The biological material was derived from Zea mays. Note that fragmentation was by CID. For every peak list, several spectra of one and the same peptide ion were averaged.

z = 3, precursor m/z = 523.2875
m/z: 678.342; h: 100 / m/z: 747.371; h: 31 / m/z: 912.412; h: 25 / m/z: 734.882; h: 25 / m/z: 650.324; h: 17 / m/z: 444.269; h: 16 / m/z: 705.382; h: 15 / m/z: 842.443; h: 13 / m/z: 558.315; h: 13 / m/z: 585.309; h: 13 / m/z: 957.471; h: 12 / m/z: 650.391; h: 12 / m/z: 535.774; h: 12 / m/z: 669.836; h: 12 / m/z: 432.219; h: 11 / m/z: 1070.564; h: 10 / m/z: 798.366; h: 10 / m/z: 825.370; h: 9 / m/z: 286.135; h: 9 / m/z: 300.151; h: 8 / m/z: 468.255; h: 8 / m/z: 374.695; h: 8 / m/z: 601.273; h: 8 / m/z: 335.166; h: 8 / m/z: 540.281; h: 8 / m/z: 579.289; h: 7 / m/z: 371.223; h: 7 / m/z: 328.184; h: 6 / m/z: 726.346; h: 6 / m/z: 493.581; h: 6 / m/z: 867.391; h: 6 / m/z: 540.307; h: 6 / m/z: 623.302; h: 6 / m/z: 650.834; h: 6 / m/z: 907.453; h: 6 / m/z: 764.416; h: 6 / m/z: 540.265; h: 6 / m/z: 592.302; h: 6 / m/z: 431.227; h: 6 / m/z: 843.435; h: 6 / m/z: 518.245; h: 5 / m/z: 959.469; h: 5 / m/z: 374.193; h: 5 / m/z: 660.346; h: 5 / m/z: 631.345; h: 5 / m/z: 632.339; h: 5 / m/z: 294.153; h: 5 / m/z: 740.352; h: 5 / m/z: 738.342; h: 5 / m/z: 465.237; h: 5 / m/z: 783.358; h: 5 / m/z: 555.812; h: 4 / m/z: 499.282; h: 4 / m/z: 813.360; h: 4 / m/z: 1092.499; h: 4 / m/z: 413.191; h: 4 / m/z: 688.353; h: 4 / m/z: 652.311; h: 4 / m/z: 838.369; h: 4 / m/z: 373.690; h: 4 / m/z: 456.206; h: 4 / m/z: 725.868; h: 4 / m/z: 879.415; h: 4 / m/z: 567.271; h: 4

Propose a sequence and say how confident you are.
VIGEVLDHFNPTVK
Probability correct: 99%

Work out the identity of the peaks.
678.34 → y12 2+
734.88 → y13 2+
444.27 → y4
705.38 → y6
842.44 → y7
558.32 → y5
585.31 → y10 2+
957.47 → y8
535.77 → y9 2+
669.84 → y12-NH3 2+
432.22 → b8 2+
1070.56 → y9
286.14 → int. GEV
300.15 → int. IGE
328.18 → int. VLD
540.31 → y5-H2O
843.44 → y7 iso1
465.24 → int. VLDH
688.35 → y6-NH3
725.87 → y13-H2O 2+

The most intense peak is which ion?
mz=678.342; ion=y12 2+; description=the last 12 residues (GEVLDHFNPTVK), charge 2+

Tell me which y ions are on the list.
y4, y5, y6, y7, y8, y9, y10, y12 and y13.

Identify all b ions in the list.
b8.